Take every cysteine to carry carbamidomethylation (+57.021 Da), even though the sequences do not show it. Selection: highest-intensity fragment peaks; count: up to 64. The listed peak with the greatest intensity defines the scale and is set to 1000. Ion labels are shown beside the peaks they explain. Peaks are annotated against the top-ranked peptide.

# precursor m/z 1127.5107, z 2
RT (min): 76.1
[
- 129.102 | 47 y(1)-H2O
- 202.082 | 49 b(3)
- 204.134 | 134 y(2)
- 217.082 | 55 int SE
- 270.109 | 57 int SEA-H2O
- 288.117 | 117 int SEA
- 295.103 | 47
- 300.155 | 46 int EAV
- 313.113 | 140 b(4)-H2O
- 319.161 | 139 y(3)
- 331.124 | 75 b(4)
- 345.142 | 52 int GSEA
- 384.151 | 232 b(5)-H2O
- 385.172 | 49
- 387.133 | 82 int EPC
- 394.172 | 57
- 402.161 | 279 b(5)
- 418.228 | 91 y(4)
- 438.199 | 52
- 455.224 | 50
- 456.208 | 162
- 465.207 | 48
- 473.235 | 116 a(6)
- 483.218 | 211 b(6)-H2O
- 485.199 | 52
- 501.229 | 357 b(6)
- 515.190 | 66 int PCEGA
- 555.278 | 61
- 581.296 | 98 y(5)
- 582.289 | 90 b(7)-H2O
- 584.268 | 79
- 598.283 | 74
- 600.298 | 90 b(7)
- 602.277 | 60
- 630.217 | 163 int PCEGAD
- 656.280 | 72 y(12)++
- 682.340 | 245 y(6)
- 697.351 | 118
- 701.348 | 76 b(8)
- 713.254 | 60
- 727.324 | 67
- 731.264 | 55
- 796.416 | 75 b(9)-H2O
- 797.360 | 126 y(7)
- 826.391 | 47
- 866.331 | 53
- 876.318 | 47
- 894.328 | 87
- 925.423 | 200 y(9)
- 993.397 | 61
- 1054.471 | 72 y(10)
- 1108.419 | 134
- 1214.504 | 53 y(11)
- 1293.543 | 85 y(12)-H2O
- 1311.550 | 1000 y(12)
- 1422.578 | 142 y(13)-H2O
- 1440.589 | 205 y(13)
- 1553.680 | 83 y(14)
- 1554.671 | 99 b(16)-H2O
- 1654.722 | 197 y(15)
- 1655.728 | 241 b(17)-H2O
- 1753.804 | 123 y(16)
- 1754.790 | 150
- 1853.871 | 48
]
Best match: GGSEAVVTLEPCEGADTYVN(deam)GK 99%
Molecular formula: C94H148N24O38S; Intensity explained: 77%; Cleavages seen: 17 of 21; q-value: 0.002; Source protein: Kinesin-like protein KIF1A (KIF1A, Q12756); Location: 549-570; Observed mass: 2253.007 Da

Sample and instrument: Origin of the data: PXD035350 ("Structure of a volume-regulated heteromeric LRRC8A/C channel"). Species in the dataset: Homo sapiens and Mus musculus. For digestion, trypsin was used. Note that the instrument was Orbitrap Exploris 480.